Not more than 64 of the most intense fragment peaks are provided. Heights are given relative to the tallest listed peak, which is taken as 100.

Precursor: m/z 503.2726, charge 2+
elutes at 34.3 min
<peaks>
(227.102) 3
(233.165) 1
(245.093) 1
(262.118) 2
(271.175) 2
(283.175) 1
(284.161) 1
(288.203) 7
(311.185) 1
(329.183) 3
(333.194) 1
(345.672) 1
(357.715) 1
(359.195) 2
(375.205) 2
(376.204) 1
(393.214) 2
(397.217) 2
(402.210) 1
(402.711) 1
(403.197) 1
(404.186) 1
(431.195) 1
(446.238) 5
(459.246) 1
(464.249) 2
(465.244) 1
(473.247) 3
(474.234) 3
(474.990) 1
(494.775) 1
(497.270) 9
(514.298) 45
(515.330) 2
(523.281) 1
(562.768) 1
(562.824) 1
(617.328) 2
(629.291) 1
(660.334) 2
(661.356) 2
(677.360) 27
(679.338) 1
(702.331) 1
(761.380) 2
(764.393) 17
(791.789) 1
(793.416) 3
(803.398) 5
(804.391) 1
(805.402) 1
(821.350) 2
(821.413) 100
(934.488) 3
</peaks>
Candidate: ALGSYPEIR (99%)
Mods: none; Chemical formula: C45H72N12O14; Theoretical neutral mass: 1004.5291 Da; Share of listed intensity explained: 79%; Bonds covered: 5 of 8; Measured neutral mass: 1004.531 Da
Ion assignments: int(PE) = 227.102, y2-NH3 = 271.175, y2 = 288.203, b4 = 329.183, y7-H2O++ = 402.210, y7-H2O++ isotope = 402.711, b5-H2O = 474.234, y4-NH3 = 497.270, y4 = 514.298, y5-NH3 = 660.334, y5 = 677.360, y6 = 764.393, y7-H2O = 803.398, y7-NH3 = 804.391, y7 = 821.413

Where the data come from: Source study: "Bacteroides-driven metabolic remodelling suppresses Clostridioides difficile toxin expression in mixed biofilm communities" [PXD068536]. The sample was prepared from Phocaeicola dorei CL02T00C15. Experimental condition: strain: CL02T00C15; medium: SAB+ broth. Protein digestion was performed with trypsin. Mass spectrometer: timsTOF Pro.